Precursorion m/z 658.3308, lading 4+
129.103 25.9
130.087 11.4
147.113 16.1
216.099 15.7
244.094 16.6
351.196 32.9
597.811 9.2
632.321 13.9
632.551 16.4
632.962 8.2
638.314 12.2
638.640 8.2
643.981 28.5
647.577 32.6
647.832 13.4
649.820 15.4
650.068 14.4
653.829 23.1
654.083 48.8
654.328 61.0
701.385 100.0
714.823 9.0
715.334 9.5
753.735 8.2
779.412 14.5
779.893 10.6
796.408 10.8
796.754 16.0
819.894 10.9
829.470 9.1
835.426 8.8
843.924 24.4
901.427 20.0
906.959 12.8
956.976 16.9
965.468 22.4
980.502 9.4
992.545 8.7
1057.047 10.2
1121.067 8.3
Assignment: NEESLVFVQTDKPIYKPEQTVK with a calcium ion in place of two protons (+37.947 Da) (unlocalised) (tentative)
Peak assignments:
129.103 25.9 (y1-H2O)
130.087 11.4 (y1-NH3)
147.113 16.1 (y1)
216.099 15.7 (a2)
244.094 16.6 (b2)
351.196 32.9 (y6²⁺)
597.811 9.2 (n/a)
632.321 13.9 (n/a)
632.551 16.4 (n/a)
632.962 8.2 (n/a)
638.314 12.2 (n/a)
638.640 8.2 (n/a)
643.981 28.5 (b16³⁺)
647.577 32.6 (n/a)
647.832 13.4 (n/a)
649.820 15.4 (n/a)
650.068 14.4 (n/a)
653.829 23.1 (prec-H2O⁴⁺)
654.083 48.8 (prec-NH3⁴⁺)
654.328 61.0 (prec-NH3⁴⁺+i)
701.385 100.0 (y6)
714.823 9.0 (b12²⁺)
715.334 9.5 (n/a)
753.735 8.2 (n/a)
779.412 14.5 (n/a)
779.893 10.6 (n/a)
796.408 10.8 (y20³⁺)
796.754 16.0 (n/a)
819.894 10.9 (b14²⁺)
829.470 9.1 (y7)
835.426 8.8 (n/a)
843.924 24.4 (n/a)
901.427 20.0 (b15²⁺)
906.959 12.8 (n/a)
956.976 16.9 (n/a)
965.468 22.4 (b16²⁺)
980.502 9.4 (n/a)
992.545 8.7 (y8)
1057.047 10.2 (n/a)
1121.067 8.3 (y19-NH3²⁺)

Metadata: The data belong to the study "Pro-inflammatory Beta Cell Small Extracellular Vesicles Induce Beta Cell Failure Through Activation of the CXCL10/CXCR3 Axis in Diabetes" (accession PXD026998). Sample from Mus musculus. Experimental condition: strain: MIN6; material: small extracellular vesicles from beta cells; treatment: pro-inflammatory cytokines. Proteolysis: trypsin. The mass spectrometer used was Orbitrap Fusion Lumos, with HCD as the fragmentation method.